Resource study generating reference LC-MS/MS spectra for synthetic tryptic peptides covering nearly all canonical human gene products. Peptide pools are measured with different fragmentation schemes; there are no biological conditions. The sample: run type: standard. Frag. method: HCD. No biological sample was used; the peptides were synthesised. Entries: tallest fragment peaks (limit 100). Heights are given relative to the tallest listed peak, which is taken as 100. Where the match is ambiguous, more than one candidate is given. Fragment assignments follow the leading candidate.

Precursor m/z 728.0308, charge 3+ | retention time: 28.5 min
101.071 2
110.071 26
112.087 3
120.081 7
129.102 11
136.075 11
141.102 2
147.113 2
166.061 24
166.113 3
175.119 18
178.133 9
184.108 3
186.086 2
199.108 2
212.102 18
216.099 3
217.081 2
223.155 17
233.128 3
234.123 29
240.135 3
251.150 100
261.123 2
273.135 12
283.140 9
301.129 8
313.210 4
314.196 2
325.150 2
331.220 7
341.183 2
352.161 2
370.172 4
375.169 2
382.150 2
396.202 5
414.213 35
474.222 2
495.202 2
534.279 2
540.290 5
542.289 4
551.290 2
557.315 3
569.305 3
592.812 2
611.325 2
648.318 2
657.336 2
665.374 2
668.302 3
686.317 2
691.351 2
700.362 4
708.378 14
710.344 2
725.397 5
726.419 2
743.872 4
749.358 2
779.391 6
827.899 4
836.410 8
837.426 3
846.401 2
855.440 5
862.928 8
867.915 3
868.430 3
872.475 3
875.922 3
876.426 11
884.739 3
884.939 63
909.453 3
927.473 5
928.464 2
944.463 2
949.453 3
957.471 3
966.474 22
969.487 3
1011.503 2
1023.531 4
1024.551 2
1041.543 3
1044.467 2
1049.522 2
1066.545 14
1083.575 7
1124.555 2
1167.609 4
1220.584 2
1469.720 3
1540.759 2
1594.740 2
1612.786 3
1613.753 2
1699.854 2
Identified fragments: 251.150 b2 | 884.939 y16^2 | 414.213 b3 | 110.071 imm. H | 966.474 y17^2 | 212.102 internal PN | 175.119 y1 | 223.155 a2 | 708.378 y6-NH3 | 1066.545 y9-NH3 | 273.135 internal HY-CO | 136.075 imm. Y | 876.426 y16-NH3^2 | 283.140 internal PNA | 836.410 y15^2 | 301.129 internal HY | 120.081 imm. F | 1083.575 y9 | 331.220 y2 | 779.391 y14^2 | 396.202 b3-H2O | 540.290 y4-NH3 | 855.440 y7-NH3 | 743.872 y13^2 | 370.172 internal PNAS | 313.210 y2-H2O | 827.899 y15-NH3^2 | 542.289 y9^2 | 700.362 y12^2 | 184.108 internal PN-CO | 872.475 y7 | 112.087 imm. R-NH3 | 233.128 internal YP-CO | 1469.720 y13-NH3 | 957.471 y17-H2O^2 | 969.487 y8-NH3 | 216.099 internal SQ | 557.315 y4 | 166.113 y2^2 | 375.169 internal YPN | 314.196 y2-NH3 | 1540.759 y14-NH3 | 592.812 y10^2 | 261.123 internal YP | 611.325 y5-NH3 | 101.071 imm. Q | 551.290 internal PAPER | 186.086 internal NA | 199.108 internal TP | 691.351 y12-H2O^2
Sequence: LHYPNASSQTPNFPAPERR, confident
PTMs: none; Elemental formula: C96H144N30O29; Theoretical neutral mass: 2181.0715 Da; Precursor error: -0.4 ppm; Share of listed intensity explained: 72%; Backbone bonds with an ion: 12 of 18; Stretches of unproven order: L1-H2, S8-Q9, P11-N12, F13-A15, P16-E17